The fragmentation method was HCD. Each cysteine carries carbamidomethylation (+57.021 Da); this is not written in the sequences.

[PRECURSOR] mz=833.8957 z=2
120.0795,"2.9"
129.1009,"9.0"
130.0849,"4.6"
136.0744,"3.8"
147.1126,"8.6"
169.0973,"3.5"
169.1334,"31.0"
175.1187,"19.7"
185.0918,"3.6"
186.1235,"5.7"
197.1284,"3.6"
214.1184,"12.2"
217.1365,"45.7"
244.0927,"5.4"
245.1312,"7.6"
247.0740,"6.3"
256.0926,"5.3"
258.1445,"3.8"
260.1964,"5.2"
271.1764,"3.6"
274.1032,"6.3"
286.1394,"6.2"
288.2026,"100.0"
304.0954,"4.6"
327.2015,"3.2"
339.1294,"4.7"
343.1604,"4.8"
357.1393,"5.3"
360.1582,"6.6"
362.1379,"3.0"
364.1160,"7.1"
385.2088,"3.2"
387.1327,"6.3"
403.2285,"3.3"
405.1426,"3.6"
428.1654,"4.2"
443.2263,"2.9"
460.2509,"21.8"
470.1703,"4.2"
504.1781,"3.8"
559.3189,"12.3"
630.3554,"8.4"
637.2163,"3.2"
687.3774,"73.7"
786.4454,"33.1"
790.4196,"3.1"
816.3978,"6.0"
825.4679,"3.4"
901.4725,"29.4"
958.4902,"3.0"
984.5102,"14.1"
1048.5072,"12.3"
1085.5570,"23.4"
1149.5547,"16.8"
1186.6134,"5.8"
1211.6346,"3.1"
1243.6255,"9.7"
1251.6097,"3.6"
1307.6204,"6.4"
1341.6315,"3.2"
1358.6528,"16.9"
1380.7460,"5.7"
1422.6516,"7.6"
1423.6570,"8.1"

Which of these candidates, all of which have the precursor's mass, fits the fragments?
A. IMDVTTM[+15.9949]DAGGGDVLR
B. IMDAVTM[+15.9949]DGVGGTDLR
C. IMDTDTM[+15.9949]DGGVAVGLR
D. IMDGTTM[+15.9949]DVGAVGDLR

The answer is D.

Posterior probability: 0.99
Ion assignments: 288.2026 is y2 | 687.3774 is y7 | 217.1365 is a2 | 786.4454 is y8 | 901.4725 is y9 | 1085.5570 is y11-64 | 460.2509 is y4 | 175.1187 is y1 | 1358.6528 is y14-64 | 1149.5547 is y11 | 984.5102 is y10-64 | 559.3189 is y5 | 1048.5072 is y10 | 1243.6255 is y13-64 | 630.3554 is y6 | 1423.6570 is y14 isotope | 245.1312 is b2 | 1422.6516 is y14 | 364.1160 is int(TM[+15.9949]D) | 360.1582 is b3 | 1307.6204 is y13 | 274.1032 is int(DGT) | 247.0740 is int(MD) | 286.1394 is int(GDL) | 256.0926 is int(DGT-18) | 343.1604 is int(DVGA) | 304.0954 is int(MDG) | 271.1764 is y2-17 | 405.1426 is int(MDGT) | 403.2285 is y3 | 327.2015 is int(VGAV) | 385.2088 is y8-17^2+ | 362.1379 is int(M[+15.9949]DV) | 443.2263 is y4-17